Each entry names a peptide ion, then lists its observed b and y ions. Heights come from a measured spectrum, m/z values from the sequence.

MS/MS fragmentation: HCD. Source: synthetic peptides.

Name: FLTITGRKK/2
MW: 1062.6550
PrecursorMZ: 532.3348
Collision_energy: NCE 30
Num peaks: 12
147.11 31 y(1)
261.16 44 b(2)
275.21 4 y(2)
295.19 4 y(5)++
351.73 4 y(6)++
362.21 24 b(3)
402.26 63 y(7)++
458.80 24 y(8)++
488.33 17 y(4)
589.38 62 y(5)
702.46 39 y(6)
803.51 100 y(7)

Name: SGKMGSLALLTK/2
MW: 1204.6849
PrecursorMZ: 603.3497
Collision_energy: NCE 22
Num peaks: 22
147.11 12 y(1)
248.16 31 y(2)
273.16 46 b(3)
361.24 15 y(3)
404.20 54 b(4)
461.22 8 b(5)
474.33 11 y(4)
479.77 2 b(10)++
530.30 7 b(11)++
531.32 66 y(10)++
545.37 12 y(5)
548.25 7 b(6)
559.83 15 y(11)++
658.45 9 y(6)
661.33 7 b(7)
732.37 9 b(8)
745.48 15 y(7)
802.50 89 y(8)
845.45 13 b(9)
933.54 100 y(9)
958.54 22 b(10)
1059.59 11 b(11)

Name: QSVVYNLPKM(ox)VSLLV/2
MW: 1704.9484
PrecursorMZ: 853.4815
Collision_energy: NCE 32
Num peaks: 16
118.09 4 y(1)
216.10 63 b(2)
231.17 60 y(2)
315.17 100 b(3)
414.23 44 b(4)
577.30 8 b(5)
638.34 7 b(11)++
681.86 6 b(12)++
691.34 13 b(6)
804.43 24 b(7)
902.54 49 y(8)
1015.62 14 y(9)
1029.57 6 b(9)
1129.66 11 y(10)
1292.73 18 y(11)
1391.80 9 y(12)

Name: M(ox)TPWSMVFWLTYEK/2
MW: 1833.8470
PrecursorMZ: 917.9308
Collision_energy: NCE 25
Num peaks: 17
147.11 2 y(1)
249.09 28 b(2)
276.16 2 y(2)
439.22 6 y(3)
532.22 2 b(4)
540.27 13 y(4)
619.25 2 b(5)
653.35 8 y(5)
793.89 100 y(12)++
839.43 11 y(6)
849.36 5 b(7)
986.50 24 y(7)
1085.57 15 y(8)
1216.61 11 y(9)
1303.64 21 y(10)
1489.72 2 y(11)
1586.77 23 y(12)

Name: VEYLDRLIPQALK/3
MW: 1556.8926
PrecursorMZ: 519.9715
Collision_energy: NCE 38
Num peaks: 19
147.11 74 y(1)
229.12 65 b(2)
260.20 43 y(2)
278.68 8 y(5)++
331.23 42 y(3)
388.70 3 b(6)++
392.18 3 b(3)
459.29 8 y(4)
469.81 12 y(8)++
527.32 6 y(9)++
556.35 100 y(5)
583.87 18 y(10)++
665.40 55 y(11)++
669.43 3 y(6)
729.92 28 y(12)++
776.39 18 b(6)
889.48 14 b(7)
1002.56 8 b(8)
1053.64 6 y(9)

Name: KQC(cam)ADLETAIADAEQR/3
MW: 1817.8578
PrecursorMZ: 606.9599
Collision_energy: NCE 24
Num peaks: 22
175.12 3 y(1)
303.18 6 y(2)
345.16 3 y(6)++
401.71 8 y(7)++
423.19 2 b(7)++
432.22 7 y(3)
473.72 16 b(8)++
487.75 3 y(9)++
503.26 16 y(4)
509.24 11 b(9)++
565.78 11 b(10)++
601.30 20 b(11)++
603.26 7 b(5)
618.28 56 y(5)
689.32 100 y(6)
716.34 8 b(6)
802.41 42 y(7)
845.38 17 b(7)
873.44 9 y(8)
946.43 12 b(8)
974.49 4 y(9)
1017.47 41 b(9)

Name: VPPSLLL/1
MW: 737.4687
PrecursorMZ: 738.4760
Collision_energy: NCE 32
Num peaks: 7
197.13 24 b(2)
294.18 3 b(3)
381.21 6 b(4)
494.30 21 b(5)
542.35 11 y(5)
607.38 24 b(6)
639.41 100 y(6)

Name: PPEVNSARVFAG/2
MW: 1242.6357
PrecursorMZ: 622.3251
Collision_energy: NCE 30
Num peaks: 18
147.08 6 y(2)
195.11 8 b(2)
294.14 3 y(3)
324.16 13 b(3)
423.22 9 b(4)
426.22 6 b(8)++
475.76 3 b(9)++
537.27 2 b(5)
549.29 14 b(10)++
573.80 100 y(11)++
584.81 11 b(11)++
620.35 8 y(6)
624.30 2 b(6)
707.38 12 y(7)
821.43 32 y(8)
920.49 31 y(9)
1049.54 22 y(10)
1146.59 45 y(11)

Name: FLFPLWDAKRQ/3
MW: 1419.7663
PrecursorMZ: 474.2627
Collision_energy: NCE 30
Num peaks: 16
147.08 4 y(1)
251.66 6 y(4)++
261.16 32 b(2)
303.18 3 y(2)
402.21 12 y(6)++
431.27 6 y(3)
458.75 16 y(7)++
502.31 16 y(4)
507.28 100 y(8)++
580.81 61 y(9)++
617.34 26 y(5)
637.36 3 y(10)++
637.86 2 b(10)++
803.42 47 y(6)
916.50 20 y(7)
1013.55 9 y(8)

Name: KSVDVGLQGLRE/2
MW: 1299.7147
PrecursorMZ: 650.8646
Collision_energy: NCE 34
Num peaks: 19
148.06 22 y(1)
216.13 17 b(2)
304.16 5 y(2)
315.20 13 b(3)
417.25 3 y(3)
430.23 24 b(4)
474.27 18 y(4)
529.30 13 b(5)
577.34 4 b(11)++
602.33 21 y(5)
699.40 4 b(7)
715.41 14 y(6)
772.43 100 y(7)
827.46 3 b(8)
871.50 71 y(8)
986.53 58 y(9)
997.57 4 b(10)
1085.59 38 y(10)
1172.63 71 y(11)

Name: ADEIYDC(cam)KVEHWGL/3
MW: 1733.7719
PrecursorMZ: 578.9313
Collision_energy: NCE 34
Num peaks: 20
132.10 17 y(1)
187.07 100 b(2)
189.12 9 y(2)
316.11 51 b(3)
375.20 27 y(3)
429.20 4 b(4)
434.74 2 y(7)++
512.26 33 y(4)
514.75 36 y(8)++
572.27 23 y(9)++
641.30 14 y(5)
653.80 47 y(10)++
710.34 12 y(11)++
740.37 20 y(6)
774.86 4 y(12)++
832.37 3 y(13)++
868.47 11 y(7)
1028.50 17 y(8)
1143.53 22 y(9)
1306.59 17 y(10)